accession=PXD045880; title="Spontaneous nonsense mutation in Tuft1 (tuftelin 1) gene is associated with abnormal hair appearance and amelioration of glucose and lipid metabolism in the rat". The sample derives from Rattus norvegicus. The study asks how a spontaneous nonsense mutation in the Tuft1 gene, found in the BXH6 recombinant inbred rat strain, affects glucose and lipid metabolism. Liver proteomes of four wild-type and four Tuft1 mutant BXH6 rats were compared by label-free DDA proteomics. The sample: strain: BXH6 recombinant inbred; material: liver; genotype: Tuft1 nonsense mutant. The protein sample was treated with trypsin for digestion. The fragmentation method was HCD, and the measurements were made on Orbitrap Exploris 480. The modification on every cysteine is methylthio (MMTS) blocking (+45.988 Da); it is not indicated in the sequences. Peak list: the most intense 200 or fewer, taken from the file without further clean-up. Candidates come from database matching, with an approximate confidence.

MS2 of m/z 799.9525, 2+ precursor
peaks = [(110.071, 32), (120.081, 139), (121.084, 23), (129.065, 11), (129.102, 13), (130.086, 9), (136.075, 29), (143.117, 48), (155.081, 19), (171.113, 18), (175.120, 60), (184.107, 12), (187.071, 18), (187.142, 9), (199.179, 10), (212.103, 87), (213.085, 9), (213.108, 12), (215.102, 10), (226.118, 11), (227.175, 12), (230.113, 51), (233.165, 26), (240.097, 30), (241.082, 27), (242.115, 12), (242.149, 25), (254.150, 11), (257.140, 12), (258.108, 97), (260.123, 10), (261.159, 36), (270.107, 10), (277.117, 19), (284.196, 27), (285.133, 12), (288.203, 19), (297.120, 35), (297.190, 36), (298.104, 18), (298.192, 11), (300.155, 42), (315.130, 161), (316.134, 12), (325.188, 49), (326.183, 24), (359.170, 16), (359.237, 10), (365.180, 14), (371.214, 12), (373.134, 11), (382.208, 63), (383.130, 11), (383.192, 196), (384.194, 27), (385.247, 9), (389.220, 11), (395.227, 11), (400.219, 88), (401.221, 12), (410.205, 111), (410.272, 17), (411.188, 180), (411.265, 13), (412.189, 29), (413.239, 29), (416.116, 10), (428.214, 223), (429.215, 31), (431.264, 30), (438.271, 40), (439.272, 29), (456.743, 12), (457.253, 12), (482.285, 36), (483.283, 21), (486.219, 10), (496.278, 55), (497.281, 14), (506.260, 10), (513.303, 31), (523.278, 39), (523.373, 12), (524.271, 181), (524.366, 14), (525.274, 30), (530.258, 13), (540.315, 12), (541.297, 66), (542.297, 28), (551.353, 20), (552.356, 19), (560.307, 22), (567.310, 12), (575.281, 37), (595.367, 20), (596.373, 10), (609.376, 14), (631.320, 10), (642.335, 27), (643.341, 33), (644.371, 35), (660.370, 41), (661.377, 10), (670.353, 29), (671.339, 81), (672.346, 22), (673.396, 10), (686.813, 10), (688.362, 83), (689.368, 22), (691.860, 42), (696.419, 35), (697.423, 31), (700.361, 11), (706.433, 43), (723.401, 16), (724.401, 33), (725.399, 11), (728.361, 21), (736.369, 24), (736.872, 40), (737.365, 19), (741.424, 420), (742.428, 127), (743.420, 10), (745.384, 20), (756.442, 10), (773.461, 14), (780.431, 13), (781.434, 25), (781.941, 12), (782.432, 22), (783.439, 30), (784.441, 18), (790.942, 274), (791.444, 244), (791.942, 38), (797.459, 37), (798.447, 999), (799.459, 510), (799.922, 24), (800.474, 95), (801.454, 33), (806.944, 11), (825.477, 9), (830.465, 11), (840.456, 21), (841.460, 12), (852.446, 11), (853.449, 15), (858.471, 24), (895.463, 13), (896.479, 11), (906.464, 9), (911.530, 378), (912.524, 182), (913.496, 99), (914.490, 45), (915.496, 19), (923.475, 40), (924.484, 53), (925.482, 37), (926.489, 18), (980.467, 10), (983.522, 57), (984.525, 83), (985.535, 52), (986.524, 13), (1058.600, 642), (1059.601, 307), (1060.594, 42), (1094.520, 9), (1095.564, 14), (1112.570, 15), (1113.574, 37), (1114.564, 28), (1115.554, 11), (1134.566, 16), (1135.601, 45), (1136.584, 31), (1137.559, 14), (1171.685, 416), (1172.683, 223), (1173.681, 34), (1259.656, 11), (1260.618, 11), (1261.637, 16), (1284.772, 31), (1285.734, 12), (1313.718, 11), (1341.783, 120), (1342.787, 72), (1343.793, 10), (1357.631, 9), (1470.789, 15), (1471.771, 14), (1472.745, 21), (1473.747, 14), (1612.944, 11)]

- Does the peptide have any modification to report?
  Modifications to report: none.

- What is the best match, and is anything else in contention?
  QEGIIFIGPPSTAIR (confident)

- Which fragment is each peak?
  imm. F 120.081
imm. F 13C 121.084
int(GI-CO) 143.117
int(GP) 155.081
int(GI) 171.113
y1 175.120
int(EG) 187.071
int(II-CO) 199.179
int(II) 227.175
a2 230.113
int(IF-CO) 233.165
b2-H2O 240.097
b2-NH3 241.082
int(STA-H2O) 242.115
b2 258.108
int(STA) 260.123
int(IF) 261.159
int(GII) 284.196
y2 288.203
b3-H2O 297.120
b3-NH3 298.104
int(EGI) 300.155
b3 315.130
b3 13C 316.134
y3 359.237
y7++ 371.214
int(PPST) 383.192
int(PPST) 13C 384.194
a4 400.219
a4 13C 401.221
b4-H2O 410.205
b4-NH3 411.188
b4-NH3 13C 412.189
int(EGII) 413.239
b4 428.214
b4 13C 429.215
int(GIIF) 431.264
a5 513.303
b5-NH3 524.271
b5-NH3 13C 525.274
b5 541.297
b5 13C 542.297
int(PPSTAI) 567.310
y6 644.371
a6 660.370
a6 13C 661.377
b6-H2O 670.353
b6-NH3 671.339
b6-NH3 13C 672.346
b6 688.362
b6 13C 689.368
y7-NH3 724.401
y7-NH3 13C 725.399
y7 741.424
y7 13C 742.428
y8-H2O 780.431
b7-H2O 783.439
b7-H2O 13C 784.441
parent-H2O++ 790.942
parent-H2O++ 13C 791.444
parent-H2O++ 13C2 791.942
b8-H2O 840.456
b8-H2O 13C 841.460
b8 858.471
y9 911.530
y10 1058.600
y10 13C 1059.601
y11 1171.685
y11 13C 1172.683
y11 13C2 1173.681
y12 1284.772
y13 1341.783
y13 13C 1342.787
y13 13C2 1343.793

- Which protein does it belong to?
  Methylcrotonoyl-CoA carboxylase subunit alpha, mitochondrial (Mccc1, Q5I0C3), residues 140 to 154.